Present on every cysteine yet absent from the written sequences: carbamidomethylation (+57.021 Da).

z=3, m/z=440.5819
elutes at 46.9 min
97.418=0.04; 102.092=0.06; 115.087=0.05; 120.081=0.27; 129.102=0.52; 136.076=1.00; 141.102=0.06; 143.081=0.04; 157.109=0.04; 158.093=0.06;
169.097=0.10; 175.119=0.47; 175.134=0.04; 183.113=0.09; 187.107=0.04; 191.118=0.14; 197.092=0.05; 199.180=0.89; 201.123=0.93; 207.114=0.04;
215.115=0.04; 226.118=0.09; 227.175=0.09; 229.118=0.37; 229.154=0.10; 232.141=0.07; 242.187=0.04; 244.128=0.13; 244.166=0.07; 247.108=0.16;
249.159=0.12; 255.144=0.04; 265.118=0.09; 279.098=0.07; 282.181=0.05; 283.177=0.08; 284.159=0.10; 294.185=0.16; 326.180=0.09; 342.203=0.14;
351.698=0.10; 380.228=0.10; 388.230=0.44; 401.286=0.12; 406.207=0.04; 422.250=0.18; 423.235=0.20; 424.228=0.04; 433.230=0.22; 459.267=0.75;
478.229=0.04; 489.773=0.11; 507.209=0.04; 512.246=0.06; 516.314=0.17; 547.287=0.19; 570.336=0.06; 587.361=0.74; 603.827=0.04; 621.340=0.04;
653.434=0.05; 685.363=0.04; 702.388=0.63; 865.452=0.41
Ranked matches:
1. LIDLYDKAGVGR: 99%
Molecular formula: C59H98N16O18
Monoisotopic mass: 1318.7245 Da
Precursor mass error: -0.5 ppm
Backbone bonds with an ion: 10 of 11
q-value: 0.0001
Peak assignments: 136.08: immonium Y | 157.11: y(1)-H2O | 158.09: y(1)-NH3 | 175.12: y(1) | 199.18: a(2) | 201.12: internal ID-CO | 215.12: y(2)-NH3 | 227.18: b(2) | 229.12: internal ID | 232.14: y(2) | 244.13: internal DK | 279.10: internal YD | 294.19: y(6) 2+ | 342.20: b(3) | 351.70: y(7) 2+ | 388.23: y(4) | 424.23: y(8)-H2O 2+ | 433.23: y(8) 2+ | 459.27: y(5) | 478.23: internal YDKA | 489.77: y(9) 2+ | 507.21: internal DLYD | 547.29: y(10) 2+ | 570.34: y(6)-NH3 | 587.36: y(6) | 603.83: y(11) 2+ | 685.36: y(7)-NH3 | 702.39: y(7) | 865.45: y(8)

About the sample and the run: Proteolysis: trypsin. Spectra from Q Exactive, fragmentation method HCD.